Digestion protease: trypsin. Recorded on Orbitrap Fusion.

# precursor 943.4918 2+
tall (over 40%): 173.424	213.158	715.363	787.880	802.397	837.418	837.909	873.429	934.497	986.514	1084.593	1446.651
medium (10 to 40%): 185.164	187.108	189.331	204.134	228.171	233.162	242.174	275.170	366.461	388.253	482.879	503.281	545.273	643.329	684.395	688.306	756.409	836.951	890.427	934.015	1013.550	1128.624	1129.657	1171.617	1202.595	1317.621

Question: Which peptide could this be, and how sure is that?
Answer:
- VIVKEDSEIASPDDLAGK (prob. 99%)

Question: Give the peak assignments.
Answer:
185.164: a2
187.108: y2-NH3
204.134: y2
213.158: b2
228.171: internal VK
275.170: y3
388.253: y4
503.281: y5
684.395: b6
715.363: y7
787.880: y15++
802.397: y8
837.418: y16++
873.429: y9
934.497: precursor-H2O++
986.514: y10
1013.550: b9
1084.593: b10
1171.617: b11
1202.595: y12
1317.621: y13
1446.651: y14

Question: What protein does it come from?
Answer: Polar amino acid transport system substrate-binding protein (ABID13_003438, A0A3E2VPV0, Enterocloster citroniae), residues 154 to 171.

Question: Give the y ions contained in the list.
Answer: y2, y3, y4, y5, y7, y8, y9, y10, y12, y13, y14, y15 and y16.

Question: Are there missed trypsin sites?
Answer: Cleavage was missed after K4, for a total of 1.